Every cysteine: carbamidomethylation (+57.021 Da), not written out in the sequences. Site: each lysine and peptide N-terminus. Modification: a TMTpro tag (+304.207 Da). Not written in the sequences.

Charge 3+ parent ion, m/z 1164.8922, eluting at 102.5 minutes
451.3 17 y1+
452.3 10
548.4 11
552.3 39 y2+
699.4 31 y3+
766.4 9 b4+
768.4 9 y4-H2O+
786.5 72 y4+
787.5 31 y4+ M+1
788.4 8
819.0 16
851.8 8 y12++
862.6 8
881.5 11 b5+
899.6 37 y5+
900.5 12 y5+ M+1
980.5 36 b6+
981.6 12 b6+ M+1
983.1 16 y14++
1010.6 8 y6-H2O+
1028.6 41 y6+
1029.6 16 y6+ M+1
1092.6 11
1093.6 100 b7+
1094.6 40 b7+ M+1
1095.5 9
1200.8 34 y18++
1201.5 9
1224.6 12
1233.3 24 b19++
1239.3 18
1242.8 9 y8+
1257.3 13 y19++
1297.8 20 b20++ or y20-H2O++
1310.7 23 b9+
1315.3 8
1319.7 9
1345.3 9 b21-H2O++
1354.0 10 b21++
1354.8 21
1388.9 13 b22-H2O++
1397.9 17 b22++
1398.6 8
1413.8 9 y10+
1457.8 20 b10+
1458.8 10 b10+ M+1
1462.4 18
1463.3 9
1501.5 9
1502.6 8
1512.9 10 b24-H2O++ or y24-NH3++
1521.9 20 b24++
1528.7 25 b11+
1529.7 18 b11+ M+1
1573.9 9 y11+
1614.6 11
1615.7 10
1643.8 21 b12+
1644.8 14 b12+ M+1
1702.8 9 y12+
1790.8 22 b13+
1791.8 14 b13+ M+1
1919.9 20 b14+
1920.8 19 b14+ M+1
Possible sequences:
#1 FAENDVIGCFADFECGNDVELSFTK, very strong, 99%
PTMs: only the fixed ones | Chemical formula: C142[13C]14H232N32[15N]4O50S2 | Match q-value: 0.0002 | Source protein: Heterogeneous nuclear ribonucleoprotein U-like protein 1 (HNRNPUL1, Q9BUJ2) | Position in protein: 323-347 | Precursor neutral mass: 3491.655 Da | Residues the ladder does not order: F1-N4, G8-C9, G16-N17, D18-V19

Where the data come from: Taxon: Homo sapiens. Experimental condition: material: retina (macular punch inferior to fovea); mixed in multiplex: post-mortem interval 12 h and 18 h, 7 donors; fraction: high pH fraction 27% acetonitrile. The proteins underwent trypsin digestion. Run on Orbitrap Eclipse, fragmented with CID. Fragment m/z values are accurate only to about 0.5.